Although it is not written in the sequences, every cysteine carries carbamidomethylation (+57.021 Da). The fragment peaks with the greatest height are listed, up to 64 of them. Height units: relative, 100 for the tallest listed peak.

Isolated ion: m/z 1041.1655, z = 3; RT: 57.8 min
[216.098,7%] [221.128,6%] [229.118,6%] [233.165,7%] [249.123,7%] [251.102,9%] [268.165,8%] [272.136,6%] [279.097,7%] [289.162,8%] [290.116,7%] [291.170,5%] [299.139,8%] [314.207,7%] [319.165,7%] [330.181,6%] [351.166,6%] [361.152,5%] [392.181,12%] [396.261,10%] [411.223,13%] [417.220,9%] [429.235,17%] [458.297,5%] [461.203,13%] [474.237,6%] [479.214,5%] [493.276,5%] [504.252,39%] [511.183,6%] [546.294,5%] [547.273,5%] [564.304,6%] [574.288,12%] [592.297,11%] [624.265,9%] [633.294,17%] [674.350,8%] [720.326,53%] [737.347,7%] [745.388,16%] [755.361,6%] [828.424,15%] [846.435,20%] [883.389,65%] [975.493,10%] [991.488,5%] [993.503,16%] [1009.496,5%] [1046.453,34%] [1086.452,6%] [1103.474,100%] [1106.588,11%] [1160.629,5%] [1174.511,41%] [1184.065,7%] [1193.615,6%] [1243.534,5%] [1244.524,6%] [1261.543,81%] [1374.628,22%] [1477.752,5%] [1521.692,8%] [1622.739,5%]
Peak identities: 1103.474 (y9) | 1261.543 (y11) | 883.389 (y7) | 720.326 (y6) | 1174.511 (y10) | 504.252 (y4) | 1046.453 (y8) | 1374.628 (y12) | 633.294 (y5) | 429.235 (b4) | 411.223 (b4-18) | 574.288 (b5-18) | 392.181 (internal IDY) | 592.297 (b5) | 396.261 (internal PGLK) | 417.220 (y3) | 251.102 (internal YS) | 1521.692 (y13) | 289.162 (y2) | 268.165 (internal PGL) | 674.350 (internal PGLKDY) | 249.123 (internal TF) | 314.207 (b3) | 1184.065 (y21^2) | 279.097 (internal DY) | 216.098 (internal SQ) | 737.347 (b6-18) | 564.304 (a5) | 221.128 (internal TF-28) | 229.118 (internal ID) | 272.136 (y2-17) | 1244.524 (y11-17) | 755.361 (b6) | 1086.452 (y9-17) | 1622.739 (y14) | 1243.534 (y11-18)
Ranked matches: {"SIIDYYPGLKDYATFISAGYYSESQNR": "99%"}
Mass error: +1.0 ppm | Bond coverage: 17 of 26 | Protein: Extracellular protein (VSAL_II0252, B6EQM9) | Residues: 271-297 | Protein's organism: Aliivibrio salmonicida | Precursor neutral mass: 3120.475 Da | Order taken from the database: S1-I3, P7-A13, N26-R27

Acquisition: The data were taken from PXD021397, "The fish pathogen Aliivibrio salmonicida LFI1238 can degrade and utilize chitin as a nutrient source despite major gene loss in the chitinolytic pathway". Species: Aliivibrio salmonicida LFI1238. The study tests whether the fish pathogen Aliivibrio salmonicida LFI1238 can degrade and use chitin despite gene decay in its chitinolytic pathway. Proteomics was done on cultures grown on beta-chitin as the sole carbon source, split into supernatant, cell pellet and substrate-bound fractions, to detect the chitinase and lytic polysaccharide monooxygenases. Recorded for this sample: strain: LFI1238; medium: minimal medium with 1% beta-chitin as sole carbon source; time: mid-exponential phase. Protease used: trypsin. Data were collected with HCD fragmentation on Q Exactive.